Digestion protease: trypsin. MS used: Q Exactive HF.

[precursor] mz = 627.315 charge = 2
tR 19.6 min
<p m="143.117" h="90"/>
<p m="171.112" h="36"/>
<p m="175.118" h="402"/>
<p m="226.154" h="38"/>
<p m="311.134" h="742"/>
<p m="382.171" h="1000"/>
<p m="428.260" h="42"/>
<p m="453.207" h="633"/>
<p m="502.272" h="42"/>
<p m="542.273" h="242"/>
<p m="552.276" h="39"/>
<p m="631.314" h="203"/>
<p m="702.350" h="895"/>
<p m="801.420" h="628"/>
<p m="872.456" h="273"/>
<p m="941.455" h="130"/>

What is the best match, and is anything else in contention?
{"[Gln->pyro-Glu]-QAQAAVAEQAQR": "99%"}

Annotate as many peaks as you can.
175.118 y1, 502.272 y4, 631.314 y5, 702.350 y6, 801.420 y7, 872.456 y8, 311.134 b3, 382.171 b4, 453.207 b5, 552.276 b6, 143.117 AV-CO internal, 171.112 AV internal

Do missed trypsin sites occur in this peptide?
None present.

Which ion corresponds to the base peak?
m/z: 382.171 | Ion: b4 | Description: the first 4 residues (QAQA), charge 1+

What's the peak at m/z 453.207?
For m/z 453.207, the assignment is b5: the first 5 residues (QAQAA), charge 1+.